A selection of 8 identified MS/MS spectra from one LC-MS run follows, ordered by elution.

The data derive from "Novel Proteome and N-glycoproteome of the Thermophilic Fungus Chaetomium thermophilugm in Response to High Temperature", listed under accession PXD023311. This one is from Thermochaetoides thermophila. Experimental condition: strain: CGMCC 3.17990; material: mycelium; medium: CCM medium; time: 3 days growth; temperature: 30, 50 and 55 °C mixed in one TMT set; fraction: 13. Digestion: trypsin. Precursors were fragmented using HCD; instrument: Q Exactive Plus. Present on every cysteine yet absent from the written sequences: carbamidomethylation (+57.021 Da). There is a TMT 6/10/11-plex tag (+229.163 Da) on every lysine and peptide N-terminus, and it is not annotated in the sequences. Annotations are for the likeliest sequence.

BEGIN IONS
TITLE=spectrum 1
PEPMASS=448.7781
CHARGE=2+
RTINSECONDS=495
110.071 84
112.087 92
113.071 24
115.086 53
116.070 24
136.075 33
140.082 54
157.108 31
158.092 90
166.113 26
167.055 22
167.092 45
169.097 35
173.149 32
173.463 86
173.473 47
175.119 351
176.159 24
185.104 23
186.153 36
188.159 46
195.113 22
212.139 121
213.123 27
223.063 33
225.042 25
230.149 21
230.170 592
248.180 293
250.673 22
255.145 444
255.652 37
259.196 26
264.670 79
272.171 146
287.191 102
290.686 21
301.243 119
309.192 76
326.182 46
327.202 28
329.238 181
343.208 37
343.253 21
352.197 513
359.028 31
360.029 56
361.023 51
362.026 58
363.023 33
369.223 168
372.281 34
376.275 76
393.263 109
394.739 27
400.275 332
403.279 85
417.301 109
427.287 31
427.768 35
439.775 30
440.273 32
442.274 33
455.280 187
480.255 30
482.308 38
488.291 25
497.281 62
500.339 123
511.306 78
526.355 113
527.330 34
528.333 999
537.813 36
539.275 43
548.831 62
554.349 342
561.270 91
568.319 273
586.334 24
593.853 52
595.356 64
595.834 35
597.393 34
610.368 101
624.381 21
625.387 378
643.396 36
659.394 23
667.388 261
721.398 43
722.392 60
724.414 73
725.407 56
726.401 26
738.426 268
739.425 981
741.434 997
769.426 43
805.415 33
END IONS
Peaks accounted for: 230.170 whole tag; 255.145 y2-NH3; 625.387 b5; 175.119 y1; 554.349 b4; 455.280 b3; 272.171 y2; 526.355 a4; 287.191 b1; 610.368 y6; 112.087 immonium R-NH3; 158.092 y1-NH3; 326.182 y3-NH3; 343.208 y3; 597.393 a5; 442.274 y4; 440.273 prec-H2O(2+)+i; 157.108 y1-H2O; 427.287 a3; 439.775 prec-H2O(2+); 259.196 a1
Sequence: GPAVAPR
Probability: 98%
Other possibilities: none

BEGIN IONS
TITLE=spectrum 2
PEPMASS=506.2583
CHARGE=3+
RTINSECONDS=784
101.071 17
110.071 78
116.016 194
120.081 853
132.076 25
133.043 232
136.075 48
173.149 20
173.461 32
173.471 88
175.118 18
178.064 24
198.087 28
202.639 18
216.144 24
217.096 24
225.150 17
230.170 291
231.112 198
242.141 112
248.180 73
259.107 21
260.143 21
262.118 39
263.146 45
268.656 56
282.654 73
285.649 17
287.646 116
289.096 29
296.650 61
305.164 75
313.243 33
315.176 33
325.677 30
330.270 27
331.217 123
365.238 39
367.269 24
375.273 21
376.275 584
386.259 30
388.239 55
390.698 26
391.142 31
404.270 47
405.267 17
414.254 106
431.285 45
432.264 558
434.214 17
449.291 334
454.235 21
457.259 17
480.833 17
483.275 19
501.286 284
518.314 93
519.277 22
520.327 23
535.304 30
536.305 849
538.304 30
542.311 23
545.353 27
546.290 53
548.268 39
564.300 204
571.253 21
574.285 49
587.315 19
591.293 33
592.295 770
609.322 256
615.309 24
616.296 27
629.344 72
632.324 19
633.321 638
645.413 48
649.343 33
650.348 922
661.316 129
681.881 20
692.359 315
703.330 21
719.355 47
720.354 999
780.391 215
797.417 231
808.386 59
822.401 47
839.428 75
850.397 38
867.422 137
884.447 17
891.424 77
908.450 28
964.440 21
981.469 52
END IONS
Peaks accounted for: 720.354 b4; 650.348 y3; 120.081 immonium F; 536.305 y2; 592.295 b3; 633.321 y3-NH3; 376.275 y1; 432.264 b2; 692.359 a4; 230.170 whole tag; 133.043 immonium C(cam); 797.417 y4; 780.391 y4-NH3; 564.300 a3; 867.422 b5; 331.217 b1; 414.254 b2-H2O; 839.428 a5; 268.656 y2(2+); 981.469 b6; 574.285 b3-H2O; 404.270 a2; 262.118 int(FN); 850.397 b5-NH3; 325.677 y3(2+); 289.096 int(CQ); 908.450 y5-NH3; 390.698 y4-NH3(2+); 519.277 y2-NH3; 703.330 b4-NH3; 260.143 y2-NH3(2+); 964.440 b6-NH3; 101.071 immonium Q
Sequence: TTCQFNCK
Probability: 99%
Other possibilities: none

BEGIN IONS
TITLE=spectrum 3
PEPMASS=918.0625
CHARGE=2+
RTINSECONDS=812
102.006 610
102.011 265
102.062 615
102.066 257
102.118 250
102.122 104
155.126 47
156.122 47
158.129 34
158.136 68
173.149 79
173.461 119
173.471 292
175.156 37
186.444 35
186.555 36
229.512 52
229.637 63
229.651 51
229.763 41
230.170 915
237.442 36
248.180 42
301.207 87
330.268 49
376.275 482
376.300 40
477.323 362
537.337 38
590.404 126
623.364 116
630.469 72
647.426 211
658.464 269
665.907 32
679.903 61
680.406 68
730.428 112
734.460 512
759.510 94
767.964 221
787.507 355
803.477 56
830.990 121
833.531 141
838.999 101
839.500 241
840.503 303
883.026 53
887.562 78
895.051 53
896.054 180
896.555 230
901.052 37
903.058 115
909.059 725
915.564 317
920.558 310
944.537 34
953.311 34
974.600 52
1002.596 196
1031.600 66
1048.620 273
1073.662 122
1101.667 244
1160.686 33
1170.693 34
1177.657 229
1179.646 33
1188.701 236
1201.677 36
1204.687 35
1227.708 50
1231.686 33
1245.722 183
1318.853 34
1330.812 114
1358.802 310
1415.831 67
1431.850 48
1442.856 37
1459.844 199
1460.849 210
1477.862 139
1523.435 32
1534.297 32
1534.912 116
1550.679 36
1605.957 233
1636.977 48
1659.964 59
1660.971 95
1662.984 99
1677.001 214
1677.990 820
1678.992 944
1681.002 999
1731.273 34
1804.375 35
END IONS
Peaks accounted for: 230.170 whole tag; 909.059 prec-H2O(2+); 734.460 y5; 376.275 y1; 477.323 y2; 787.507 b3; 915.564 b4; 1358.802 b9; 920.558 y7; 1048.620 y8; 658.464 b2; 1101.667 b6; 1188.701 b7; 1177.657 y9; 767.964 y10(2+); 647.426 y4; 1460.849 b10+i; 1459.844 b10; 1002.596 b5; 1245.722 b8; 833.531 y6; 590.404 y3; 1534.912 y10; 623.364 b8(2+); 1330.812 a9; 730.428 b10(2+); 759.510 a3; 301.207 b1; 630.469 a2; 680.406 b9(2+)+i; 1031.600 y8-NH3; 679.903 b9(2+); 974.600 a5; 1227.708 b8-H2O; 1431.850 a10; 1170.693 b7-H2O
Sequence: AKEQSVSGLTK
Probability: 99%
Other possibilities: none

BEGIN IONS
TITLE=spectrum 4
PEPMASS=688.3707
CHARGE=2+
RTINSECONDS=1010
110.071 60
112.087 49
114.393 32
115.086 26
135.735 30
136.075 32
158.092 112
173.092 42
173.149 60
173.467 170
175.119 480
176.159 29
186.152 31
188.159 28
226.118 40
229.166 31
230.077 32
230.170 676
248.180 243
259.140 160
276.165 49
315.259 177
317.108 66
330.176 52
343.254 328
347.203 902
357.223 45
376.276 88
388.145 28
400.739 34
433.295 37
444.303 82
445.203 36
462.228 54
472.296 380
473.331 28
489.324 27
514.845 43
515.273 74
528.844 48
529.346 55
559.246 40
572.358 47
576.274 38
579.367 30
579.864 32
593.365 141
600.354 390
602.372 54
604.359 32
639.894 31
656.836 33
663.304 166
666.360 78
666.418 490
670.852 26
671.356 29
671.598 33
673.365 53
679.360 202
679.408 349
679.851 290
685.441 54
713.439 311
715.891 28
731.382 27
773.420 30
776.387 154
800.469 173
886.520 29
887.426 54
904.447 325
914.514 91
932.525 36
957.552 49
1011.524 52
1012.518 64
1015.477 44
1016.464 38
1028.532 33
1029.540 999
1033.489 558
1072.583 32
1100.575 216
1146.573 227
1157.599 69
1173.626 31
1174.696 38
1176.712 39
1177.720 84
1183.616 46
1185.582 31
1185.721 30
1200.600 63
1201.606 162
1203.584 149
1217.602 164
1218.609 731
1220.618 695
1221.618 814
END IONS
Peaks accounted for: 1029.540 b7; 347.203 y3; 230.170 whole tag; 1033.489 y9; 175.119 y1; 600.354 b3; 472.296 b2; 343.254 b1; 904.447 y8; 713.439 b4; 1100.575 b8; 679.360 prec-H2O(2+); 315.259 a1; 800.469 b5; 663.304 y6; 259.140 y2-NH3; 776.387 y7; 158.092 y1-NH3; 914.514 b6; 444.303 a2; 317.108 int(SND); 1012.518 b7-NH3; 462.228 y4; 685.441 a4; 887.426 y8-NH3; 1011.524 b7-H2O; 330.176 y3-NH3; 112.087 immonium R-NH3; 276.165 y2; 572.358 a3; 1183.616 b9-H2O; 1015.477 y9-H2O; 173.092 int(AT); 559.246 y5-NH3; 576.274 y5; 1016.464 y9-NH3; 445.203 y4-NH3; 1072.583 a8; 230.077 int(ND); 886.520 a6; 388.145 int(SNDA)
Sequence: LEQLSNDATR
Probability: 99%
Other possibilities: none

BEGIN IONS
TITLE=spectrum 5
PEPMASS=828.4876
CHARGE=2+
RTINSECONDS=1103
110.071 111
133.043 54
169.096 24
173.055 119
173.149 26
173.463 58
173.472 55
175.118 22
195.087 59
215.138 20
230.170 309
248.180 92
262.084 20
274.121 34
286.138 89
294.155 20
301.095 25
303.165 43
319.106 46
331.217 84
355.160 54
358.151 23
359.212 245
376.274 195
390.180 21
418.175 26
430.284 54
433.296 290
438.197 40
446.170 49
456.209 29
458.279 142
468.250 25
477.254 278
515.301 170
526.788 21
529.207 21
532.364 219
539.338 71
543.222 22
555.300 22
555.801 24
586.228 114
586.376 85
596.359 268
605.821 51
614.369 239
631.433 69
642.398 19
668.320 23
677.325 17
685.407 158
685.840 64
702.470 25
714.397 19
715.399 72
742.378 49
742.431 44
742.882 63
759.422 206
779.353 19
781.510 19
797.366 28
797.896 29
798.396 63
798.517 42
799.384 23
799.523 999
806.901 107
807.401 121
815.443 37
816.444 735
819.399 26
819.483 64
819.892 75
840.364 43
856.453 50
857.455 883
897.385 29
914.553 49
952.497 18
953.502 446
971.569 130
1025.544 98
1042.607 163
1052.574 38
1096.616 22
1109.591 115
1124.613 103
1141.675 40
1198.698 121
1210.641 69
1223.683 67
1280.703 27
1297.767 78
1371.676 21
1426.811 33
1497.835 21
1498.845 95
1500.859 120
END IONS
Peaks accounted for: 799.523 y6; 857.455 b7; 230.170 whole tag; 433.296 y2; 596.359 b4-H2O; 359.212 b1; 614.369 b4; 532.364 y3; 376.274 y1; 515.301 b3; 1042.607 y9; 685.407 b5; 458.279 b2; 971.569 y8; 1198.698 y11; 173.055 int(GD); 1124.613 b10; 1025.544 b9; 586.376 a4; 331.217 a1; 1297.767 y12; 631.433 y4; 1223.683 b11; 819.483 prec-H2O(2+); 430.284 a2; 914.553 y7; 742.431 b6; 1141.675 y10; 1280.703 b12; 702.470 y5; 169.096 int(PA); 1096.616 a10
Sequence: EVGVAGDPAVVGK
Probability: 99%
Other possibilities: none

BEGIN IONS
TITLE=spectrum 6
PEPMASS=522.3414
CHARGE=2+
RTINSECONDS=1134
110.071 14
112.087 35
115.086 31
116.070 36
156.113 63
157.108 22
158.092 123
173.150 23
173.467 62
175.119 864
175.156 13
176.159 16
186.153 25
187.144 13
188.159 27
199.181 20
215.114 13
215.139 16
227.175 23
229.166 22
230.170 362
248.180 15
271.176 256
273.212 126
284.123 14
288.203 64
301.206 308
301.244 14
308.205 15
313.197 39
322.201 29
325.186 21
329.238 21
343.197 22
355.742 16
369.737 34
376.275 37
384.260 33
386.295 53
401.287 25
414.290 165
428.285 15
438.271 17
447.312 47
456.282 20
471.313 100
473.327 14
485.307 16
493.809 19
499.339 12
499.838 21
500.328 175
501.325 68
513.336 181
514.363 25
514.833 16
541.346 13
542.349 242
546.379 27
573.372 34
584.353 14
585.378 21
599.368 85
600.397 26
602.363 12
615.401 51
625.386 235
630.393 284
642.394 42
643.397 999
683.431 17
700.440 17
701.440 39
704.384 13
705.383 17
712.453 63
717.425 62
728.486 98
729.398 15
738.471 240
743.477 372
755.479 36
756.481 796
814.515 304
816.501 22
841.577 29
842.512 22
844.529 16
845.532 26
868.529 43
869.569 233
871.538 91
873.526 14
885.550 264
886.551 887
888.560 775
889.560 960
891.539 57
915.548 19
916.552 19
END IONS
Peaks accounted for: 643.397 b5; 175.119 y1; 756.481 b6; 743.477 y7; 230.170 whole tag; 301.206 b1; 630.393 y6; 271.176 y2-NH3; 542.349 b4; 738.471 b6-H2O; 625.386 b5-H2O; 869.569 b7; 513.336 prec-H2O(2+); 414.290 b2; 273.212 a1; 158.092 y1-NH3; 471.313 b3; 728.486 a6; 288.203 y2; 386.295 a2; 615.401 a5; 112.087 immonium R-NH3; 573.372 y5; 384.260 y3-NH3; 401.287 y3; 227.175 int(II); 343.197 int(LGAT); 157.108 y1-H2O; 199.181 int(II-CO); 215.139 int(TI); 485.307 y4-NH3; 187.144 int(TI-CO)
Sequence: ALGATIIR
Probability: 99%
Other possibilities: none

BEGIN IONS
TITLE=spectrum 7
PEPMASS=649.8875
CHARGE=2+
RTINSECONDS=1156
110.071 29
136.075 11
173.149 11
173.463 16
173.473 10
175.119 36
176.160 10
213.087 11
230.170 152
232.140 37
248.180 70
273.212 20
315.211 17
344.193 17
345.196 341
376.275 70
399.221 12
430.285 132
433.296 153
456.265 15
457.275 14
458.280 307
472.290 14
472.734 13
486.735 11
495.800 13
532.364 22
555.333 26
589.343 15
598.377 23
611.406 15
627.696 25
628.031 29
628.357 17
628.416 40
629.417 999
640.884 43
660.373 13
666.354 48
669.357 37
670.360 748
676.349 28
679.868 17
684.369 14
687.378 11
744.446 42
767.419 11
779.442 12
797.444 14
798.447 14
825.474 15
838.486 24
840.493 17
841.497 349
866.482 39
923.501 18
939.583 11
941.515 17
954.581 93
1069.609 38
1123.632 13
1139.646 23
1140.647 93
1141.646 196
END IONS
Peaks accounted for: 629.417 y4; 670.360 b4; 841.497 y6; 345.196 b1; 458.280 b2; 433.296 y2; 230.170 whole tag; 430.285 a2; 954.581 y7; 376.275 y1; 640.884 prec-H2O(2+); 744.446 y5; 866.482 b6; 555.333 b3; 838.486 a6; 532.364 y3; 923.501 b7; 315.211 y4(2+); 611.406 y4-H2O; 213.087 int(PD); 767.419 b5
Sequence: DLPDPVGK
Probability: 99%
Other possibilities: none

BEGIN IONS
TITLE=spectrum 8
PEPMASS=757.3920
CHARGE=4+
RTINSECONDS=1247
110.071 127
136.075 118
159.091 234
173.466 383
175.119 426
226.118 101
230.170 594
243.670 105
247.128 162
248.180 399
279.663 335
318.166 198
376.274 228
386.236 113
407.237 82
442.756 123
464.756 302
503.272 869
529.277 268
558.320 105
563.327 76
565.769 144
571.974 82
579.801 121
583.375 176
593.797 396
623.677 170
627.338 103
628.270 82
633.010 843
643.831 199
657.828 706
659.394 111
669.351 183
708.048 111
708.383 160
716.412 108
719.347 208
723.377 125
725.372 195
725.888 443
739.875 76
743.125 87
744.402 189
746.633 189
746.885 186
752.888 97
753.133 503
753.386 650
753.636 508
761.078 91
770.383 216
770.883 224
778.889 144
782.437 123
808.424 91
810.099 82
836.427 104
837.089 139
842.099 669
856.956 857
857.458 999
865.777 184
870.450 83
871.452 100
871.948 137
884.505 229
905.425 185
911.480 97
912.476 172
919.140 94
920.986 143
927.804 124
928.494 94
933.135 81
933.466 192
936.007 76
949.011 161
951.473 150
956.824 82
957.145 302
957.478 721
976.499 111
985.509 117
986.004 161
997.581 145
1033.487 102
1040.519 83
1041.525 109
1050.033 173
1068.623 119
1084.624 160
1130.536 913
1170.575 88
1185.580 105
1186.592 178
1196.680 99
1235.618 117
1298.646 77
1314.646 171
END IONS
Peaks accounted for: 857.458 y12(2+)+i; 1130.536 y9; 503.272 y4; 856.956 y12(2+); 633.010 b12(3+); 657.828 b9(2+); 842.099 b17(3+); 753.386 prec-NH3(4+)+i; 230.170 whole tag; 753.636 prec-NH3(4+)+2i; 753.133 prec-NH3(4+); 175.119 y1; 593.797 b8(2+); 279.663 b3(2+); 464.756 b6(2+); 529.277 b7(2+); 159.091 immonium W; 770.883 b11(2+)+i; 770.383 b11(2+); 719.347 y6; 744.402 y10(2+); 905.425 y7; 865.777 b18(3+); 669.351 b4-NH3; 1186.592 b8; 583.375 int(PQK); 1050.033 y15(2+); 912.476 y13-NH3(2+); 1314.646 b9; 986.004 y14(2+)+i; 949.011 b12(2+); 708.383 b14(3+)+i; 565.769 y9(2+); 920.986 y13(2+); 927.804 b19(3+); 782.437 b5-NH3; 985.509 y14(2+); 708.048 b14(3+); 976.499 y14-H2O(2+); 558.320 b3; 1033.487 y8; 226.118 int(QP); 911.480 b6-NH3; 752.888 prec-H2O(4+); 808.424 y11(2+); 1040.519 b7-NH3; 628.270 int(PQWTD)
Sequence: GRDQLEEEQPQKPQWTDAWAR
Probability: 99%
Other possibilities: none